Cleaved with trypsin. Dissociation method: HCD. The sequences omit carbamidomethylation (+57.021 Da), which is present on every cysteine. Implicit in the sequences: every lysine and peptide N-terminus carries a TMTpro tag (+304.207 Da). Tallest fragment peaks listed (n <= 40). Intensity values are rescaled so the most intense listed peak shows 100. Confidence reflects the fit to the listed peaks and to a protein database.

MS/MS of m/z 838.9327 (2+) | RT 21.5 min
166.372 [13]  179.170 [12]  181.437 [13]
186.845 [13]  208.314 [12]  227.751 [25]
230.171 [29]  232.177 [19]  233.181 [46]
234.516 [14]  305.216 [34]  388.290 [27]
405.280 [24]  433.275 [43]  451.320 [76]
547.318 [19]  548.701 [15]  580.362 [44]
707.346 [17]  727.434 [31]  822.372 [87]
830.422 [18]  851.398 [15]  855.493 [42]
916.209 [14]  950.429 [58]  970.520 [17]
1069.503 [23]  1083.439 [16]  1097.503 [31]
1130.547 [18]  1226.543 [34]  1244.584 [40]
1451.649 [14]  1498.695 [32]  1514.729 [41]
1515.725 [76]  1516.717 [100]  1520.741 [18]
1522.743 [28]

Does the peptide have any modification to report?
Modifications to report: none.

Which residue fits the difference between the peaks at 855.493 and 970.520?
The residue mass of aspartate (D) is 115.027, which matches the gap of 115.027.

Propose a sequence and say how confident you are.
QNCDQFEK (99%)

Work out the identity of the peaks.
b4 = 822.37, y1 = 451.32, b5 = 950.43, y2 = 580.36, b1 = 433.28, y4 = 855.49, y7 = 1244.58, whole tag = 305.22, b7 = 1226.54, y3 = 727.43, b6 = 1097.50, a1 = 405.28, a6 = 1069.50, b2 = 547.32, p-NH3^2+ = 830.42, y6 = 1130.55, b3 = 707.35, y5 = 970.52

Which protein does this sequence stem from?
Albumin (ALB, P02769, Bos taurus), residues 413 to 420.

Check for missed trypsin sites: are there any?
The peptide contains none.

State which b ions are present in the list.
b1, b2, b3, b4, b5, b6 and b7.